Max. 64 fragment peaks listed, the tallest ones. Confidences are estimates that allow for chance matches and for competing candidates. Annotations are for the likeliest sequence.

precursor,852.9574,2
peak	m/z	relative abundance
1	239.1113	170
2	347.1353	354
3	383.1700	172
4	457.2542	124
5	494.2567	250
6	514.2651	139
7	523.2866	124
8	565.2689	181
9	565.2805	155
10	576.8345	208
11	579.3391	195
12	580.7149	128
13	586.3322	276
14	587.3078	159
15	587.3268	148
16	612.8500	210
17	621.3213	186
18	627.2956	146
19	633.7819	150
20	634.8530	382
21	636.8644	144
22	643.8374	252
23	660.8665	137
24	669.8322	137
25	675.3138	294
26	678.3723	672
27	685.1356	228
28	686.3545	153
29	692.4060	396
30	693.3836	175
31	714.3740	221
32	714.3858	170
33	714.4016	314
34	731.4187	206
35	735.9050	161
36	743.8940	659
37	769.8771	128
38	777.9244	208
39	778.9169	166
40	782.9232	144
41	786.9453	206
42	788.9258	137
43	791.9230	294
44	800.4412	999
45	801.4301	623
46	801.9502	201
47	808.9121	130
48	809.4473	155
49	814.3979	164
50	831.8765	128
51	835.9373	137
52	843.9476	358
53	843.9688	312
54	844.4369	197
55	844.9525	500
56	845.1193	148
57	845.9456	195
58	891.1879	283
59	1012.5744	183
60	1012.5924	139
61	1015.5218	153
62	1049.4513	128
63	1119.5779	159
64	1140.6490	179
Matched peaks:
565.2689  y5
1119.5779  y10
586.3322  b5
714.3858  b6 +Q
1012.5924  b9 +KAV
1140.6490  b10 +Q
634.8530  b11^2+ +Q
678.3723  b12^2+ +S
743.8940  b13^2+ +M
800.4412  b14^2+ +L
675.3138  y6-H2O
791.9230  b14-NH3^2+
843.9476  parent-H2O^2+
844.4369  parent-NH3^2+
ID: TRQSLQKAVQQSMLS
P(correct): 0.99
Mods: none
Chemical formula: C70H125N23O24S
Theoretical neutral mass: 1703.8989 Da
Precursor mass error: +0.8 ppm
Share of listed intensity explained: 33%
Bond coverage: 8 of 14
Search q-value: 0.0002
Protein: Tax1-binding protein 3 (Tax1bp3, Q9DBG9)
Taxon: Mus musculus
Residues whose order the peaks leave open: T1-L5, K7-V9

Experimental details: Organism(s): Mus musculus. Sample details: material: cerebellum; extract: endogenous peptide extract. The spectra come from peptides that were not subjected to protease digestion. What were the spectra measured on? timsTOF HT.